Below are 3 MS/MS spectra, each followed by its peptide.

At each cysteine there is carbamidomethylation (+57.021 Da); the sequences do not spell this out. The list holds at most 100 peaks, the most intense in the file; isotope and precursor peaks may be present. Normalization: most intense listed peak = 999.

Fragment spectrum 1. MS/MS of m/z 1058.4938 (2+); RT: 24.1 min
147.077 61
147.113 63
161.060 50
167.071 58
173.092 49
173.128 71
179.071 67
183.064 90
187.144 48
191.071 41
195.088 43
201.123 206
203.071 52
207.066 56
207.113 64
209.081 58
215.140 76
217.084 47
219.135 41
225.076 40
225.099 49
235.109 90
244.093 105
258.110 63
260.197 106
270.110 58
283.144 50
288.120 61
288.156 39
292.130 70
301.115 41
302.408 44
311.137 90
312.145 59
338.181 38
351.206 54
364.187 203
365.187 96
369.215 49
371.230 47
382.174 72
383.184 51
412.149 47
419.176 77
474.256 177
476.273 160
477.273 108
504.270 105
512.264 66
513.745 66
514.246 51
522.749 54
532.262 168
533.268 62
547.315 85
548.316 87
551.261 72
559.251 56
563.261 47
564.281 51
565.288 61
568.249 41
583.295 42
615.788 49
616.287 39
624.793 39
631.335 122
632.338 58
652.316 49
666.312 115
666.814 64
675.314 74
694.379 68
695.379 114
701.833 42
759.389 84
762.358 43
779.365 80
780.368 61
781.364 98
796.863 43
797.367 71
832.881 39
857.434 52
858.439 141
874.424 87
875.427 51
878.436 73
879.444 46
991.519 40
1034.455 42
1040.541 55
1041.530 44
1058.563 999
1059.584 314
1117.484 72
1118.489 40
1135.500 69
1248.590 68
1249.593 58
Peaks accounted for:
219.14  y_2
195.09  b_2
419.18  b_4
532.26  b_5
631.34  b_6
759.39  b_7
874.42  b_8
1034.46  b_9
1135.50  b_10
568.25  b_10^2
1248.59  b_11
624.79  b_11^2
675.31  b_12^2
796.86  b_15^2
201.12  y_2-H2O
1117.48  b_10-H2O
559.25  b_10-H2O^2
615.79  b_11-H2O^2
666.31  b_12-H2O^2
701.83  b_13-H2O^2
504.27  a_5
244.09  internal-ADG
270.11  internal-TAD-H2O
288.12  internal-TAD
292.13  internal-GAY
338.18  internal-SHI
533.27  b_5 13C
616.29  b_11-H2O^2 13C
632.34  b_6 13C
666.81  b_12-H2O^2 13C
797.37  b_15^2 13C
875.43  b_8 13C
1118.49  b_10-H2O 13C
1249.59  b_11 13C
Peptide: GHSHIVQDCTLTADGAYALS
Confidence: 99%
Modified residues: only the fixed ones
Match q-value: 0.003
Source protein: Small ribosomal subunit protein RACK1 (ASC1, P38011)
Location: 63-82
Peptide ends: one end was not made by the enzyme

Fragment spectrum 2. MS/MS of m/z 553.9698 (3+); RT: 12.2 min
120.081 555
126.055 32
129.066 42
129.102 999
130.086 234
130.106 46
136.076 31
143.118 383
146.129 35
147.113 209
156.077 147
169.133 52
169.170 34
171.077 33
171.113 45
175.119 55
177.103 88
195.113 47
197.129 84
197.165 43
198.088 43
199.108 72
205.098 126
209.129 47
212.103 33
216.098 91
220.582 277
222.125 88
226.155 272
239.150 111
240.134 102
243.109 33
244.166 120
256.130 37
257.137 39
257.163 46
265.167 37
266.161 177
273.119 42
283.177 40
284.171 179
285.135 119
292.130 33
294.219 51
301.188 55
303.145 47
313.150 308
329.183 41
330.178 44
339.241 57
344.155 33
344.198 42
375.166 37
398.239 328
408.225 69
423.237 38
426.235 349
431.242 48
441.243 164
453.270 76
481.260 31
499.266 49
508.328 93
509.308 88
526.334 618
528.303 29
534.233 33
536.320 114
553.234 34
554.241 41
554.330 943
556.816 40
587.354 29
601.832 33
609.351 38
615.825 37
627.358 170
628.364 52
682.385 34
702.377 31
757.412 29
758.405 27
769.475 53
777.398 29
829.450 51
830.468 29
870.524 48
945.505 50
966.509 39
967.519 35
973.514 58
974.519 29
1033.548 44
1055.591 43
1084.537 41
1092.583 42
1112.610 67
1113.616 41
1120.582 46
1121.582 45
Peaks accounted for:
147.11  y_1
284.17  y_2
431.24  y_3
627.36  y_5
769.48  y_6
870.52  y_7
1055.59  y_9
528.30  y_9^2
1112.61  y_10
556.82  y_10^2
702.38  y_13^2
257.16  b_2
344.20  b_3
1033.55  b_10
757.41  b_14^2
129.10  y_1-H2O
130.09  y_1-NH3
266.16  y_2-H2O
239.15  b_2-H2O
240.13  b_2-NH3
120.08  b_2-H2O^2
243.11  internal-GGQ
273.12  internal-QSG
292.13  internal-SGF
339.24  internal-K(+14.02)PV
344.16  internal-GGQT
481.26  internal-PVFH
130.11  y_1-H2O 13C
628.36  y_5 13C
1113.62  y_10 13C
Peptide: KQSGFGGQTK(+14.02)PVFHK
Confidence: 90%
Modified residues: methylation on K10
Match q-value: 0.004
Source protein: Large ribosomal subunit protein eL42A (RPL42A, P0CX27)
Location: 46-60

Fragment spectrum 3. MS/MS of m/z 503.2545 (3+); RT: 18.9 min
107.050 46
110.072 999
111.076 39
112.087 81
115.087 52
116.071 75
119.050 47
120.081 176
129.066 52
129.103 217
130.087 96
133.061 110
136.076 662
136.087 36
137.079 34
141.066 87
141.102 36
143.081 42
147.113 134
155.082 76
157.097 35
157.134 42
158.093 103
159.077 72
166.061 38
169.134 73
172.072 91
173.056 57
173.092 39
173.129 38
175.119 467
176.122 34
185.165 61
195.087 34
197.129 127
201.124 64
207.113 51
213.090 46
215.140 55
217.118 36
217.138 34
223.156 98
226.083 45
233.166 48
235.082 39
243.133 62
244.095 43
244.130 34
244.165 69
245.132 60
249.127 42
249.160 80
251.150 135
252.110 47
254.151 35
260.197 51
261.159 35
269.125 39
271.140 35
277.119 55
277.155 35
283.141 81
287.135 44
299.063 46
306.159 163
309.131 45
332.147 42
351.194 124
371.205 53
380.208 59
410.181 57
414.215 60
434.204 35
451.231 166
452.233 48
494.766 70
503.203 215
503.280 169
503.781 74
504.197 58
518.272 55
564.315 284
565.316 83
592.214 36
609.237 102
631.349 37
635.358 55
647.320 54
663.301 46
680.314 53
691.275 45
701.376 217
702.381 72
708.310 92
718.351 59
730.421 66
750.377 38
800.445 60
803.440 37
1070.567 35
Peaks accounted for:
175.12  y_1
451.23  y_3
564.32  y_4
701.38  y_5
351.19  y_5^2
800.45  y_6
1070.57  y_9
609.24  b_6
708.31  b_7
158.09  y_1-NH3
287.14  y_2-NH3
434.20  y_3-NH3
592.21  b_6-NH3
691.28  b_7-NH3
159.08  a_2
680.31  a_7
271.14  internal-GNV
309.13  internal-NHG
110.07  imm(H)
112.09  imm(R-NH3)
120.08  imm(F)
111.08  imm(H) 13C
176.12  y_1 13C
452.23  y_3 13C
565.32  y_4 13C
702.38  y_5 13C
Peptide: ADNHGNVVHLFER
Confidence: 99%
Modified residues: none
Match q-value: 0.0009
Peptide ends: one end was not made by the enzyme

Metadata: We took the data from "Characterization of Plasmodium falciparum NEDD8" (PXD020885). Origin (species): Saccharomyces cerevisiae. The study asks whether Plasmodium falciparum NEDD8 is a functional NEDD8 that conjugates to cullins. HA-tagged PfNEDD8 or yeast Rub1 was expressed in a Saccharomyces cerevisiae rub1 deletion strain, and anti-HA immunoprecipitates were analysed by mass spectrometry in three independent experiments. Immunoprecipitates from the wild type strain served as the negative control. Experimental condition: strain: BY4741; material: anti-HA immunoprecipitate of cell lysate; genotype: rub1 deletion expressing HA-tagged P. falciparum NEDD8; treatment: anti-HA immunoprecipitation; medium: YPD; extract: in-gel tryptic digest. Cleavage enzyme: trypsin. Instrument: Q Exactive HF; fragmentation: HCD.